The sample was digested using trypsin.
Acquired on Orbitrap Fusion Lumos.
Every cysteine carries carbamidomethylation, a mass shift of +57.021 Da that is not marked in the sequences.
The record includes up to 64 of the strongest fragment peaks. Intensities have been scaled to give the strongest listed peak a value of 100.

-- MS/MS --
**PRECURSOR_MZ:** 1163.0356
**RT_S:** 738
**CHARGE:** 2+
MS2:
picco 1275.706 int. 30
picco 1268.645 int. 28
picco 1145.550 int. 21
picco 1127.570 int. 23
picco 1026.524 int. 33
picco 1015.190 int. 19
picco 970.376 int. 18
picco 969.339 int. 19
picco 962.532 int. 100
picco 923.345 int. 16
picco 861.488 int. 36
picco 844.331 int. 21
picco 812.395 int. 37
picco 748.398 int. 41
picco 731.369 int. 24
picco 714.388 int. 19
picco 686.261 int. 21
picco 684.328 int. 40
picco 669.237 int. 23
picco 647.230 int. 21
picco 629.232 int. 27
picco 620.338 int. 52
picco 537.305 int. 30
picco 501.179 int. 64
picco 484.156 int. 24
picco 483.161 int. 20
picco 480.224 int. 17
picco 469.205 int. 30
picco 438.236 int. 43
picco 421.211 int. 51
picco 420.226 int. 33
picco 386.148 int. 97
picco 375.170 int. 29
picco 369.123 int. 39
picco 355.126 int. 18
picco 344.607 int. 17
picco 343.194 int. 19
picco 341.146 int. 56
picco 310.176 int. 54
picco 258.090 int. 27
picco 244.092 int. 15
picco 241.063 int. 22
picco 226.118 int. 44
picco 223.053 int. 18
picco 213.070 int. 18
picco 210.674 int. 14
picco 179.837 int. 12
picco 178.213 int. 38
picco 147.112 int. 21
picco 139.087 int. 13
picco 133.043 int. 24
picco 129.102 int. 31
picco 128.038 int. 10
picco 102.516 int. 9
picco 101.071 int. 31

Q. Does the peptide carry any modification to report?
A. Yes, record oxidation on M15.

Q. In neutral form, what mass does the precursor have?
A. From (m/z − 1.00728) × 2 we get 2324.057 Da.

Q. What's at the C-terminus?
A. K, lysine.

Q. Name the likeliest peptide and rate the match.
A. CPQDQGWNAEITLQM(ox)VQYK, probability 0.99

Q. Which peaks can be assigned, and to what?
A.
147.112,y1
310.176,y2
438.236,y3
537.305,y4
684.328,y5
812.395,y6
1026.524,y8
1268.645,y10
258.090,b2
386.148,b3
501.179,b4
629.232,b5
686.261,b6
129.102,y1-H2O
420.226,y3-H2O
421.211,y3-NH3
620.338,y5-CH4SO
748.398,y6-CH4SO
962.532,y8-CH4SO
369.123,b3-NH3
483.161,b4-H2O
969.339,b8-NH3
133.043,a1
226.118,internal PQ
244.092,internal QD
341.146,internal PQD
343.194,internal TLQ
375.170,internal QM(ox)V
469.205,internal PQDQ
101.071,imm Q

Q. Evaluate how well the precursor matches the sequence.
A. Calculated m/z 1163.0356 implies an error of 0.0 ppm.

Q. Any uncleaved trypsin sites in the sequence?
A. No missed sites.